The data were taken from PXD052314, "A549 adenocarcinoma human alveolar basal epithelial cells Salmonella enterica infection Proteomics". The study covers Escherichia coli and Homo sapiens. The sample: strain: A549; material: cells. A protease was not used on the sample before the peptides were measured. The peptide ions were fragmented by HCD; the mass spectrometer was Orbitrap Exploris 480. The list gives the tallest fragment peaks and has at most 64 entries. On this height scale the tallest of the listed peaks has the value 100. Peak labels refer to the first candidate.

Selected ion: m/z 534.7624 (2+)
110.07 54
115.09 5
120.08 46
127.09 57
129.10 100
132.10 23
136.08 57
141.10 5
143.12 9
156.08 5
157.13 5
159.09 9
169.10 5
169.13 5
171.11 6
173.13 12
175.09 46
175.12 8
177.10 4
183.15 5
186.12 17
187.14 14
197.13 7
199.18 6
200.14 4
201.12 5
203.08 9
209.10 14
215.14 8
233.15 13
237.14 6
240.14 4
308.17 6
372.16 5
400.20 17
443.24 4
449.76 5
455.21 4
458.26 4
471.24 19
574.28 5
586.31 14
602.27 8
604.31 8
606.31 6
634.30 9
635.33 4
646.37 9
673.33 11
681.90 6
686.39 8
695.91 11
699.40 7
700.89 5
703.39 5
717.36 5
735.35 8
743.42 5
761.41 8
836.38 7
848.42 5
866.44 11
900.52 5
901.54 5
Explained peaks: 110.07 -> imm(H), 132.10 -> y(1), 136.08 -> imm(Y), 175.09 -> a(2), 203.08 -> b(2), 215.14 -> y(2)-H2O, 233.15 -> y(2), 308.17 -> internal VHA, 372.16 -> internal HAY, 400.20 -> internal YVH, 471.24 -> internal YVHA, 574.28 -> a(5), 602.27 -> b(5), 604.31 -> y(5), 836.38 -> b(7), 848.42 -> y(7)-H2O, 866.44 -> y(7)
Call: AMYVHAYTL - 99%
Modifications: none | Elemental formula: C50H73N11O13S | Theoretical neutral mass: 1067.5110 Da | Cleavages seen: 5 of 8